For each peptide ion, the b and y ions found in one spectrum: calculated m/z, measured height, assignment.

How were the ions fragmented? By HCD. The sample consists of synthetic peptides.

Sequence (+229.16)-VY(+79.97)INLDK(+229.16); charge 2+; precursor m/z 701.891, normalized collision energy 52
329.239 999 b1
376.276 569 y1
491.303 130 y2
572.268 420 b2
604.387 60 y3
685.352 60 b3
718.430 50 y4
799.395 90 b4

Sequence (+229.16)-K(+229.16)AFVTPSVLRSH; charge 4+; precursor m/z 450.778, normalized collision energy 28
156.077 130 y1
243.109 20 y2
256.651 50 y4^2+
294.218 20 b1^2+
306.185 50 y5^2+
329.736 60 b2^2+
398.227 320 y7^2+
399.210 90 y3
403.270 450 b3^2+
448.751 30 y8^2+
452.805 859 b4^2+
503.328 999 b5^2+
512.294 380 y4
520.001 90 b10^3+
549.012 80 b11^3+
595.371 320 b7^2+
611.362 170 y5
644.905 30 b8^2+
698.394 200 y6
795.447 210 y7
896.495 10 y8

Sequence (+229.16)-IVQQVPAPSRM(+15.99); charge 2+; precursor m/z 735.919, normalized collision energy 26
166.053 60 y1
343.254 480 b1
442.323 290 b2
506.239 130 y4
570.381 200 b3
653.396 599 b10^2+
674.329 709 y6
698.440 430 b4
773.397 150 y7
797.508 999 b5
901.456 140 y8
965.598 370 b7
1029.515 240 y9
1128.583 430 y10

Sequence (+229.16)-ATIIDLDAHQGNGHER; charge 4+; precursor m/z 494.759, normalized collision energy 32
175.119 100 y1
301.207 50 b1
304.162 40 y2
312.146 20 y8^3+
335.825 40 y9^3+
374.167 20 y10^3+
399.186 10 y7^2+
402.255 559 b2
411.862 40 y11^3+
441.220 20 y3
450.204 50 y12^3+
467.716 250 y8^2+
498.242 50 y4
503.234 210 y9^2+
515.339 999 b3
560.748 300 y10^2+
590.332 20 b9^2+
612.285 20 y5
617.290 230 y11^2+
628.423 90 b4
669.306 270 y6
674.803 619 y12^2+
682.872 10 b11^2+
731.345 130 y13^2+
743.450 240 b5
797.365 280 y7
934.424 90 y8
971.561 20 b7
1005.461 30 y9
1120.488 20 y10

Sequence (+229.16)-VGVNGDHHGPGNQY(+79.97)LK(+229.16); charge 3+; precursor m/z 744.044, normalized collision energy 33
329.239 130 b1
376.276 300 y1
386.260 40 b2
454.743 210 b7^2+
489.360 160 y2
523.272 350 b8^2+
551.783 599 b9^2+
564.786 320 y7^2+
593.297 450 y8^2+
599.371 30 b4
600.310 40 b10^2+
628.820 70 b11^2+
661.826 769 y9^2+
685.842 200 b12^2+
730.356 769 y10^2+
732.389 370 y3
749.871 110 b13^2+
771.420 999 b6
860.448 50 y4
871.386 40 b14^2+
873.402 30 y13^2+
908.479 480 b7
927.928 60 b15^2+
951.446 120 y15^2+
974.491 70 y5
1031.512 120 y6
1045.538 140 b8
1102.559 60 b9
1128.565 240 y7
1185.587 300 y8

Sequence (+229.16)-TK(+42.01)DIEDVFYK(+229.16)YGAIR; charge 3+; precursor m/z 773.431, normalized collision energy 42
175.119 709 y1
288.203 70 y2
308.679 80 b3^2+
331.218 230 b1
359.240 50 y3
416.262 200 y4
429.742 30 b5^2+
468.795 30 y6^2+
501.323 140 b2
550.327 100 y7^2+
579.325 220 y5
616.350 999 b3
623.861 140 y8^2+
673.395 539 y9^2+
729.434 250 b4
730.909 70 y10^2+
795.430 30 y11^2+
851.972 150 y12^2+
858.477 150 b5
870.485 100 b10^2+
909.485 50 y13^2+
936.583 80 y6
973.504 709 b6
980.527 70 b12^2+
994.538 60 y14^2+
1016.046 30 b13^2+
1072.572 260 b7
1099.646 130 y7
1219.641 100 b8
1246.715 140 y8
1345.783 60 y9
1460.810 80 y10
1589.853 80 y11

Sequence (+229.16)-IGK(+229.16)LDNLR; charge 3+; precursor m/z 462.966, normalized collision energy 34
175.119 384 y1
379.270 154 b3^2+
402.246 461 y3
435.812 154 b4^2+
493.326 999 b5^2+
522.822 230 y7^2+
550.347 692 b6^2+
606.889 307 b7^2+

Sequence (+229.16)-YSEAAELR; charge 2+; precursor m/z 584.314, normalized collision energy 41
175.119 799 y1
288.203 999 y2
393.234 190 b1
417.246 20 y3
480.266 110 b2
488.283 40 y4
559.320 230 y5
609.308 450 b3
680.345 629 b4
688.362 50 y6
751.382 539 b5
775.394 190 y7
880.425 440 b6

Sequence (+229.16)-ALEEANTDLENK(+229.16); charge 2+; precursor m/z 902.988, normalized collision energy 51
301.207 999 b1
376.276 90 y1
414.291 330 b2
490.319 50 y2
543.334 300 b3
619.361 20 y3
672.377 140 b4
743.414 30 b5
857.457 10 b6

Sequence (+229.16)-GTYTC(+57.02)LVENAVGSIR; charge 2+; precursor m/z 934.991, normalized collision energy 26
175.119 975 y1
287.192 333 b1
288.203 214 y2
375.235 119 y3
388.239 595 b2
432.257 333 y4
531.325 238 y5
551.303 619 b3
602.362 214 y6
652.350 476 b4
716.405 999 y7
812.381 380 b5
845.448 642 y8
944.516 404 y9
1024.533 880 b7
1057.600 309 y10
1153.576 928 b8
1217.631 500 y11
1267.619 309 b9
1318.678 571 y12
1338.656 333 b10
1437.724 547 b11
1481.742 428 y13
1494.746 119 b12
1582.789 285 y14
1694.862 285 b14

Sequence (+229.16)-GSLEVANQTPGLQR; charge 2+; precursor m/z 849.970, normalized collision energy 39
175.119 546 y1
287.192 253 b1
303.178 80 y2
374.224 493 b2
416.262 40 y3
473.283 40 y4
487.308 306 b3
570.336 493 y5
616.350 999 b4
671.383 107 y6
715.419 426 b5
786.456 293 b6
799.442 67 y7
900.499 186 b7
913.485 107 y8
984.522 173 y9
1028.557 133 b8
1083.591 133 y10
1129.605 67 b9
1212.633 67 y11
1325.717 40 y12
1412.749 27 y13
1524.822 40 b13

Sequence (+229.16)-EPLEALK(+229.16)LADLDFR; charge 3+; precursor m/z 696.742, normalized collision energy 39
175.119 90 y1
322.187 999 y2
359.213 280 b1
456.266 10 b2
550.298 80 y4
569.350 20 b3
620.389 60 b7^2+
676.931 30 b8^2+
695.916 20 y10^2+
698.392 30 b4
712.450 20 b9^2+
736.362 10 y6
769.429 20 b5
769.963 100 b10^2+
849.446 10 y7
865.506 60 y13^2+
882.513 10 b6
884.019 180 b12^2+